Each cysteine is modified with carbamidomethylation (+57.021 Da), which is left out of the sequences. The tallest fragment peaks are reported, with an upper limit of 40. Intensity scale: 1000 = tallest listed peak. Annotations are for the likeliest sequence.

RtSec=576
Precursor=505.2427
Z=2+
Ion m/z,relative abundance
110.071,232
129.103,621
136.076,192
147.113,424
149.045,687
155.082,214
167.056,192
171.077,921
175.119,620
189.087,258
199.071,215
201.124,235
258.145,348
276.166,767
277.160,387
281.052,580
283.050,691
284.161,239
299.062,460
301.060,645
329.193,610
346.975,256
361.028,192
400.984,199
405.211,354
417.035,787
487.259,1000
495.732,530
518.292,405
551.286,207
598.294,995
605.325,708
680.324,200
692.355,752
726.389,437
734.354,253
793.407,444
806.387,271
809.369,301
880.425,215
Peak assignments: 175.119 = y1 +R, 276.166 = y2 +T, 405.211 = y3 +E, 518.292 = y4 +L, 605.325 = y5 +S, 692.355 = y6 +S, 793.407 = y7 +T, 880.425 = y8 +S, 199.071 = b2-H2O, 189.087 = a2
Match: ESTSSLETR
P(correct): 99%
Mods: none; Calculated monoisotopic mass: 1008.4724 Da; Error: -1.5 ppm; Share of listed intensity explained: 26%; Bond coverage: 8 of 8; Measured neutral mass: 1008.471 Da; Order not fixed by the main ion series: none

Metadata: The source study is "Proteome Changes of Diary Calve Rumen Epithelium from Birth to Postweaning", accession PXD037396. Organism(s): Bos taurus. The sample: strain: Holstein; material: rumen epithelium. Protein cleavage by trypsin. The fragmentation method was HCD, and the measurements were made on Q Exactive HF.